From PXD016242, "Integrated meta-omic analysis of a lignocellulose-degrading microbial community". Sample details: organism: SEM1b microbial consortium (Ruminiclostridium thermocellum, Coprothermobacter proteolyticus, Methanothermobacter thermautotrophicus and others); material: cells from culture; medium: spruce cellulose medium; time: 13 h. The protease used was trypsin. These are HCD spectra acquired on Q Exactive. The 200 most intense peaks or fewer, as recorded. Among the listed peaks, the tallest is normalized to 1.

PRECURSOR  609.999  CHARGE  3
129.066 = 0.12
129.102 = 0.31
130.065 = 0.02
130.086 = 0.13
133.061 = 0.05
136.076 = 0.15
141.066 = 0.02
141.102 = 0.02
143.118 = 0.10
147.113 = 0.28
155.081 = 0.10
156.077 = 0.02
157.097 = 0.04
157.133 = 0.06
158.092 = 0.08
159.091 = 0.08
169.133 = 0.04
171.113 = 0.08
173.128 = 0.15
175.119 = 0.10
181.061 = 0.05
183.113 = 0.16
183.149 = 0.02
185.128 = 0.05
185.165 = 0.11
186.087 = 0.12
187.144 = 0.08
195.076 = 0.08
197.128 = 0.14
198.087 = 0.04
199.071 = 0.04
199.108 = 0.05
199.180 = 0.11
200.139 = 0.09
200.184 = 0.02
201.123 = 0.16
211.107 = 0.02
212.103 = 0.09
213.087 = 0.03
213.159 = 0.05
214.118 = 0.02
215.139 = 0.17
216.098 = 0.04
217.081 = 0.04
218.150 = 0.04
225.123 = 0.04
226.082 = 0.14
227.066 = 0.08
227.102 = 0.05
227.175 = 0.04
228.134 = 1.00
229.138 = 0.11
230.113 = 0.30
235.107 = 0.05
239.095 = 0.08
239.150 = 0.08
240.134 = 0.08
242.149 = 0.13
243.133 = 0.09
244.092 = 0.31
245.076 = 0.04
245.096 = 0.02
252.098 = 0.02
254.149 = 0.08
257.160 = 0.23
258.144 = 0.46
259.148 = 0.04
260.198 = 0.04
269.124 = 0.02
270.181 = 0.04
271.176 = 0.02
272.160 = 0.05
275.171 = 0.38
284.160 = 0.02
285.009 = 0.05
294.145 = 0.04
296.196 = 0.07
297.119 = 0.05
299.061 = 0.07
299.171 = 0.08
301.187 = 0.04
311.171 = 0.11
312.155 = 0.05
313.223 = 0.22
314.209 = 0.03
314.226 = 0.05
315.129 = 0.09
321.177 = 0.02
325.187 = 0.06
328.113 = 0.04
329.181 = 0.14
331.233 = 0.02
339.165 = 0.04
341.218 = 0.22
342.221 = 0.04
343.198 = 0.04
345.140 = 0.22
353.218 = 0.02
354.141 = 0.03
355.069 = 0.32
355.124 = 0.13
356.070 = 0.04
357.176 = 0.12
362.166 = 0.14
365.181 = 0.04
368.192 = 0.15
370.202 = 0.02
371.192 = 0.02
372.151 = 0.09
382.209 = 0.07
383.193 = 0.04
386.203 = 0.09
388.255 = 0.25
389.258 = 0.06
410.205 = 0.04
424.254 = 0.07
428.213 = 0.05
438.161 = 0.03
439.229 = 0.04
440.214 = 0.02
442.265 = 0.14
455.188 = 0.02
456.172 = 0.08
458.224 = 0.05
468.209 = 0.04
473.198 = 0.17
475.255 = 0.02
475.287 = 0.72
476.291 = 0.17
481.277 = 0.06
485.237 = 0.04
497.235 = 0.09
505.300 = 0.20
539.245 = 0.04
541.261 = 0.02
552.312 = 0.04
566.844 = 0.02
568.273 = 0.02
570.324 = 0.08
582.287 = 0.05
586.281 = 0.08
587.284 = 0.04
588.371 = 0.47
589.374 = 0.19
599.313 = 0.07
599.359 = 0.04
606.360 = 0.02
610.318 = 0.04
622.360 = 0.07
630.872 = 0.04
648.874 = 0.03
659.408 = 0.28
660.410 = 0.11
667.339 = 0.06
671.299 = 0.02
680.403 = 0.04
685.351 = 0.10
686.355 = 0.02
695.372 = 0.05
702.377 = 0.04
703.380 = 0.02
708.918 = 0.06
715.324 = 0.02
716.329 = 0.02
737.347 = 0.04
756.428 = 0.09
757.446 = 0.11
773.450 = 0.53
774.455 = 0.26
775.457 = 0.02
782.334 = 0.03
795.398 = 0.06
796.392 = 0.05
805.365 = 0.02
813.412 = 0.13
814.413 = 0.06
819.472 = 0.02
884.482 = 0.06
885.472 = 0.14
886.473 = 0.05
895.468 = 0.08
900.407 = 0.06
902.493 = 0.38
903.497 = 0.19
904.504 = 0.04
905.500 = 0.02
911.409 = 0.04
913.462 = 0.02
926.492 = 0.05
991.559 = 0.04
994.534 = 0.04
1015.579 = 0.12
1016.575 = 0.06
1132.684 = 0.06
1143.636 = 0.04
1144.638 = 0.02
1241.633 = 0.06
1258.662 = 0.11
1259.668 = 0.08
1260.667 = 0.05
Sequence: AGVITQDQLENALSIQK
Chance of being right: 99%
Competing matches: none
Formula: C78H134N22O28 | Theoretical neutral mass: 1826.9738 Da | Bond coverage: 15 of 16 | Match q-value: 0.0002 | Protein's organism: Acetivibrio thermocellus | Precursor neutral mass: 1826.975 Da
Fragment matches: 129.066 b2; 129.102 y1-H2O; 130.086 y1-NH3; 147.113 y1; 157.097 int GV; 157.133 int AL-CO; 158.092 int NA-CO; 173.128 int LS-CO; 183.113 int LS-H2O; 185.128 int AL; 185.165 int VI-CO; 186.087 int NA; 187.144 int IT-CO; 197.128 int IT-H2O; 200.139 a3; 201.123 int LS; 212.103 int TQ-H2O; 213.159 int VI; 215.139 int IT; 216.098 int QD-CO; 225.123 int LE-H2O; 228.134 b3; 229.138 b3 iso1; 230.113 int TQ; 242.149 int QL; 243.133 int LE; 244.092 int QD; 245.096 int QD iso1; 254.149 int ALS-H2O; 257.160 y2-H2O; 258.144 y2-NH3; 259.148 y2-NH3 iso1; 270.181 int GVI; 272.160 int ALS; 275.171 y2; 296.196 int VIT-H2O; 297.119 int ENA-H2O; 299.171 int NAL; 311.171 int SIQ-H2O; 313.223 a4; 314.209 int VIT; 314.226 a4 iso1; 315.129 int ENA; 325.187 int ITQ-H2O; 329.181 int SIQ; 341.218 b4; 342.221 b4 iso1; 343.198 int ITQ; 345.140 int TQD; 357.176 int DQL; 371.192 int QLE; 372.151 int QDQ; 386.203 int NALS; 388.255 y3; 389.258 y3 iso1; 424.254 b5-H2O; 428.213 int LENA; 442.265 b5; 458.224 int ITQD; 473.198 int TQDQ; 475.287 y4; 476.291 y4 iso1; 485.237 int QDQL; 552.312 b6-H2O; 570.324 b6; 588.371 y5; 589.374 y5 iso1; 659.408 y6; 660.410 y6 iso1; 667.339 b7-H2O; 685.351 b7; 686.355 b7 iso1; 756.428 y7-NH3; 773.450 y7; 774.455 y7 iso1; 775.457 y7 iso2; 795.398 b8-H2O; 813.412 b8; 814.413 b8 iso1; 884.482 y8-H2O; 885.472 y8-NH3; 886.473 y8-NH3 iso1; 902.493 y8; 903.497 y8 iso1; 904.504 y8 iso2; 905.500 y8 iso3; 926.492 b9; 1015.579 y9; 1016.575 y9 iso1; 1143.636 y10; 1144.638 y10 iso1; 1241.633 y11-NH3; 1258.662 y11; 1259.668 y11 iso1; 1260.667 y11 iso2